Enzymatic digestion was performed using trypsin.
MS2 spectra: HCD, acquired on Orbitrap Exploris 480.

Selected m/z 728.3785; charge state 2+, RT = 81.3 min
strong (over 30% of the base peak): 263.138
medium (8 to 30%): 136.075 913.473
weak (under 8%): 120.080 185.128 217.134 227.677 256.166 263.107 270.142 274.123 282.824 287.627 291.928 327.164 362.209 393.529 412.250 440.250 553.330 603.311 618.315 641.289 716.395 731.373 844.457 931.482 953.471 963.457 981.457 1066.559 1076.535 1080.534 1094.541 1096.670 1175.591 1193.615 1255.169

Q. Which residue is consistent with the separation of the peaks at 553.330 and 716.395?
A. gap=163.065; residue=tyrosine (Y); residue mass=163.063

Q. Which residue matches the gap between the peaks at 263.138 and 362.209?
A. Spacing 99.071 -> valine (V), residue mass 99.068.

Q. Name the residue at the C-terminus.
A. F, that is, phenylalanine.

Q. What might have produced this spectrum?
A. IPTAGIYGASYVPF
Certainty: 99%

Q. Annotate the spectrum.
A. 120.080 imm(F); 136.075 imm(Y); 263.138 y_2+; 270.142 PTA internal; 327.164 PTAG internal; 362.209 y_3+; 412.250 a_5+; 440.250 b_5+; 553.330 b_6+; 603.311 PTAGIY internal; 716.395 b_7+; 844.457 b_9+; 913.473 b_10-H2O+; 931.482 b_10+; 1066.559 a_11+; 1076.535 b_11-H2O+; 1094.541 b_11+; 1175.591 b_12-H2O+; 1193.615 b_12+